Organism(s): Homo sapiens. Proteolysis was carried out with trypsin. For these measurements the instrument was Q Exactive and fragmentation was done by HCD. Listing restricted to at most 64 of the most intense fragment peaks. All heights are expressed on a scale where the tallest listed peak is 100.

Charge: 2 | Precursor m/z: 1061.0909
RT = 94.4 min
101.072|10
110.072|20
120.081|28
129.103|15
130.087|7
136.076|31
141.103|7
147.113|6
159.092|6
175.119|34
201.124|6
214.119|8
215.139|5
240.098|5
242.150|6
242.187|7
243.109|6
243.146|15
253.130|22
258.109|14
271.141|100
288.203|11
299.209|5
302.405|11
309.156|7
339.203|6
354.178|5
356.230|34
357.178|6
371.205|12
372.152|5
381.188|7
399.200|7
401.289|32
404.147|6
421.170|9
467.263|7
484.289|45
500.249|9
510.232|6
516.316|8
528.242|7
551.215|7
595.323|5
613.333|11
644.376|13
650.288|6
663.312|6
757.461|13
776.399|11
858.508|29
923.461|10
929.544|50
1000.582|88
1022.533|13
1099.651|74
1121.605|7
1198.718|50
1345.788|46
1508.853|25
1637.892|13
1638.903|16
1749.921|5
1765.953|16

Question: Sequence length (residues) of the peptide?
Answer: 17 residues long.

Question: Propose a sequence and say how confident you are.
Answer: LK[GG]QEYFVVAATLQDIIR (0.99)

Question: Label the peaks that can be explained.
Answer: 101.072 is imm Q, 120.081 is imm F, 136.076 is imm Y, 175.119 is y1, 215.139 is internal TL, 240.098 is internal QE-H2O, 242.150 is internal LQ, 258.109 is internal QE, 288.203 is y2, 339.203 is b2-NH3, 356.230 is b2, 357.178 is internal LQD, 371.205 is internal K[GG]Q, 401.289 is y3, 421.170 is internal QEY, 467.263 is b3-NH3, 484.289 is b3, 500.249 is internal K[GG]QE, 516.316 is y4, 595.323 is b4-H2O, 613.333 is b4, 644.376 is y5, 663.312 is internal K[GG]QEY, 757.461 is y6, 776.399 is b5, 858.508 is y7, 923.461 is b6, 929.544 is y8, 1000.582 is y9, 1022.533 is b7, 1099.651 is y10, 1121.605 is b8, 1198.718 is y11, 1345.788 is y12, 1508.853 is y13, 1637.892 is y14, 1638.903 is y14 iso1, 1765.953 is y15

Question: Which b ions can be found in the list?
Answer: b2, b3, b4, b5, b6, b7 and b8.

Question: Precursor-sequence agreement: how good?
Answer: The theoretical m/z is 1061.0888, which gives an error of +2.0 ppm.